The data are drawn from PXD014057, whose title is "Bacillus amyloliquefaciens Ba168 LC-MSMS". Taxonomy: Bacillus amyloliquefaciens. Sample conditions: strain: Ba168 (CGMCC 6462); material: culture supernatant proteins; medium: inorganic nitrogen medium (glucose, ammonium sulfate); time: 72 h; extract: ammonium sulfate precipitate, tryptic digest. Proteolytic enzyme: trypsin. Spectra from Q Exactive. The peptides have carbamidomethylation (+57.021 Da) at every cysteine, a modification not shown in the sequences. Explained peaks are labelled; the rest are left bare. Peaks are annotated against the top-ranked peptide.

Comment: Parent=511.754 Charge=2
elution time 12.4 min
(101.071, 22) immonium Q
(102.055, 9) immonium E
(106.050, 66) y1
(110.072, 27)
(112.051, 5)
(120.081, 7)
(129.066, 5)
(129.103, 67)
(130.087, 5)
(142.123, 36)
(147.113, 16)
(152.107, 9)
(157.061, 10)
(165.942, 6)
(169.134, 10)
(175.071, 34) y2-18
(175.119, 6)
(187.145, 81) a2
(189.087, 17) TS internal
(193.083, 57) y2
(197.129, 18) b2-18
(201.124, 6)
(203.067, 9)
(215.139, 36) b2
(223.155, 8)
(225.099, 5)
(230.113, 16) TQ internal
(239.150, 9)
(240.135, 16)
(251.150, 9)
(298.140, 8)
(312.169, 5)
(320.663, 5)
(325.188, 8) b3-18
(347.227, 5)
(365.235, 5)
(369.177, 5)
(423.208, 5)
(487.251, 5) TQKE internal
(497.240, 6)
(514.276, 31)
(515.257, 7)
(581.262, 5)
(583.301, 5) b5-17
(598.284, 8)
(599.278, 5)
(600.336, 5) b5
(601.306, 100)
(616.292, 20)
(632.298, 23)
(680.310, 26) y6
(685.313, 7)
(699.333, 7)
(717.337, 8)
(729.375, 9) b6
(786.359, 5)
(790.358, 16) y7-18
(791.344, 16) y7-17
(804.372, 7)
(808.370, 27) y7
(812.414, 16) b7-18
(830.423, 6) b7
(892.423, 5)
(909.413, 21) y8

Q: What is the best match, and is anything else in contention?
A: LTQKEETSS - very high, 99%